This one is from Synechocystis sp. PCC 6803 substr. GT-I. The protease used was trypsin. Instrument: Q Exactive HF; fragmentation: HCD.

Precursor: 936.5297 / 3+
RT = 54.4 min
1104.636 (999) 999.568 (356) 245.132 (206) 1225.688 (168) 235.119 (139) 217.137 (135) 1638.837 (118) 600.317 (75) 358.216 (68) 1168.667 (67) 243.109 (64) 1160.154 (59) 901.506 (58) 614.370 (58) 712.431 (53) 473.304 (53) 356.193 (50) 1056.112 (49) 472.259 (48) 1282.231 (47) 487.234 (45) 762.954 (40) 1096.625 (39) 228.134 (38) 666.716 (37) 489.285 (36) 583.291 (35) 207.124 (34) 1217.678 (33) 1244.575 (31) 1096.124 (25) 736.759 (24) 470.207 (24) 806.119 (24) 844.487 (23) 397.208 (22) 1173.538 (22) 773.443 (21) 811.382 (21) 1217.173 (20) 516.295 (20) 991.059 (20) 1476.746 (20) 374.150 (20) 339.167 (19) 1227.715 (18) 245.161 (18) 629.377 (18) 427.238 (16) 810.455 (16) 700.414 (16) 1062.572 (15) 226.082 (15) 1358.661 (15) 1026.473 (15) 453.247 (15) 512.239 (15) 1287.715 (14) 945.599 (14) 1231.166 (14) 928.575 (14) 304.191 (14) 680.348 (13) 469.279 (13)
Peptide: MLINQPLPVNYTPVPGQPPPIRLPR
Conf.: 0.99
Elemental formula: C130H211N35O32S; Monoisotopic mass: 2806.5680 Da; Taxon: Synechocystis sp.; Neutral mass: 2806.567 Da; Residues whose order the peaks leave open: M1-L2, P8-V9, P13-V14, P15-Q17, P18-R25
Fragment matches: 217.137 -> a2; 228.134 -> int. IN; 243.109 -> int. NQ; 245.132 -> b2; 356.193 -> int. INQ; 358.216 -> b3; 453.247 -> int. INQP; 469.279 -> int. LINQ; 472.259 -> b4; 473.304 -> y8++; 583.291 -> b5-NH3; 600.317 -> b5; 614.370 -> y11++; 680.348 -> b6-NH3; 712.431 -> y13++; 762.954 -> y14++; 810.455 -> b7; 844.487 -> y15++; 901.506 -> y16++; 928.575 -> y8-NH3; 945.599 -> y8; 991.059 -> y18-NH3++; 999.568 -> y18++; 1056.112 -> y19++; 1096.124 -> y20-NH3++; 1096.625 -> y20-NH3++ 13C; 1104.636 -> y20++; 1160.154 -> y21-NH3++; 1168.667 -> y21++; 1217.173 -> y22-NH3++; 1217.678 -> y22-NH3++ 13C; 1225.688 -> y22++; 1282.231 -> y23++